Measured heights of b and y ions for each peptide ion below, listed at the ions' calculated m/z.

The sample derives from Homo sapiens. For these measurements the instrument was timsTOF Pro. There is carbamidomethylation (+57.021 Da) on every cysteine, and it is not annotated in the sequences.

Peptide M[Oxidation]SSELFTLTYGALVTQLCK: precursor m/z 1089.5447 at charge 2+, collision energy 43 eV
235.075 : 74 b2
307.143 : 100 y2
420.228 : 59 y3
451.149 : 8 b4
548.286 : 68 y4
564.233 : 63 b5
649.334 : 58 y5
711.302 : 68 b6
748.402 : 29 y6
812.349 : 70 b7
925.434 : 72 b8
989.545 : 34 y9
1026.481 : 60 b9
1152.608 : 33 y10
1189.545 : 69 b10
1253.656 : 48 y11
1317.603 : 16 b12
1366.740 : 23 y12

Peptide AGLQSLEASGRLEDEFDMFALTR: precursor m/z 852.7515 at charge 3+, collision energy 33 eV
242.150 : 51 b3
370.208 : 46 b4
389.251 : 14 y3
457.241 : 34 b5
460.288 : 35 y4
570.325 : 25 b6
656.846 : 57 b13++
699.367 : 32 b7
738.397 : 39 y6
770.404 : 23 b8
778.881 : 46 b15++
821.898 : 45 y13++
852.415 : 59 b16++
853.424 : 87 y7
857.436 : 26 b9
893.925 : 100 y15++
929.444 : 54 y16++
993.965 : 33 y17++
1094.023 : 50 y19++
1158.052 : 37 y20++
1244.562 : 44 y10

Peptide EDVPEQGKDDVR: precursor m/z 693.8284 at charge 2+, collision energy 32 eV
245.077 : 100 b2
274.187 : 57 y2
389.214 : 43 y3
504.241 : 39 y4
689.358 : 57 y6
817.416 : 55 y7
1043.512 : 60 y9
1113.469 : 32 b10

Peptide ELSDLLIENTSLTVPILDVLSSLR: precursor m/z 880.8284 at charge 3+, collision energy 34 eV
243.134 : 61 b2
462.267 : 37 y4
556.837 : 100 y10++
558.277 : 81 b5
606.372 : 37 y11++
671.361 : 30 b6
674.420 : 25 y6
784.445 : 78 b7
789.446 : 64 y7
902.531 : 26 y8
913.488 : 50 b8
1112.667 : 12 y10
1215.610 : 30 b11
1328.694 : 6 b12

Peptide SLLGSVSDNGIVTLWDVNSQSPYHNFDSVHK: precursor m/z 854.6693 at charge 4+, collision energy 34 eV
314.207 : 30 b3
383.240 : 7 y3
470.272 : 64 y4
573.770 : 100 y9++
729.842 : 61 y12++
732.367 : 12 y6
759.388 : 56 b8
773.358 : 28 y13++
830.379 : 5 y14++
846.410 : 45 y7
873.431 : 28 b9
879.913 : 34 y15++
930.453 : 23 b10
937.427 : 62 y16++
1030.466 : 47 y17++
1043.537 : 47 b11
1087.009 : 67 y18++
1137.532 : 78 y19++
1243.653 : 24 b13

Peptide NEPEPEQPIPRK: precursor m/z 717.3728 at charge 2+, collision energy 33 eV
244.093 : 100 b2
341.146 : 28 b3
470.188 : 30 b4
567.241 : 26 b5
1093.600 : 84 y9
1190.653 : 31 y10

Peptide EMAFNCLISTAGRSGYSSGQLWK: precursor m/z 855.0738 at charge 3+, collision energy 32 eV
798.369 : 71 b15++
849.434 : 78 y16++
923.417 : 100 b17++
1059.473 : 81 b20++

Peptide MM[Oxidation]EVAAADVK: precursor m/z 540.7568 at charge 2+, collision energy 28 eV
246.181 : 54 y2
279.083 : 72 b2
361.208 : 52 y3
408.126 : 100 b3
432.245 : 34 y4
503.282 : 80 y5
507.194 : 69 b4
574.320 : 51 y6
578.231 : 53 b5
649.268 : 43 b6
673.388 : 78 y7
720.305 : 54 b7
802.430 : 61 y8
835.332 : 29 b8
949.466 : 24 y9

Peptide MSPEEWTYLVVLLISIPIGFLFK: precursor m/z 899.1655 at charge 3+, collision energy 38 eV
294.181 : 84 y2
411.250 : 79 y7++
724.439 : 12 y6
821.492 : 81 y7
934.576 : 17 y8
1021.608 : 100 y9
1024.408 : 88 b8
1134.692 : 24 y10
1137.492 : 65 b9
1236.561 : 63 b10
1247.776 : 98 y11
1335.629 : 59 b11
1448.713 : 79 b12

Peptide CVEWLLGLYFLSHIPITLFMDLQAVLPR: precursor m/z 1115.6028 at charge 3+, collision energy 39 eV
260.106 : 62 b2
272.172 : 94 y2
385.256 : 100 y3
389.149 : 58 b3
484.324 : 60 y4
555.361 : 99 y5
575.228 : 22 b4
683.420 : 41 y6
688.312 : 50 b5
796.504 : 15 y7
801.396 : 34 b6
807.458 : 49 y14++
809.908 : 27 b13++
866.450 : 85 b14++
911.531 : 32 y8
932.529 : 13 y16++
971.502 : 43 b8
971.518 : 64 b16++
1022.042 : 79 b17++
1032.587 : 71 y18++
1042.571 : 52 y9
1106.122 : 28 y19++
1134.565 : 30 b9
1189.640 : 54 y10
1217.639 : 33 b20++
1272.706 : 48 y22++
1331.694 : 38 b22++
1403.771 : 31 y12
1431.242 : 55 b24++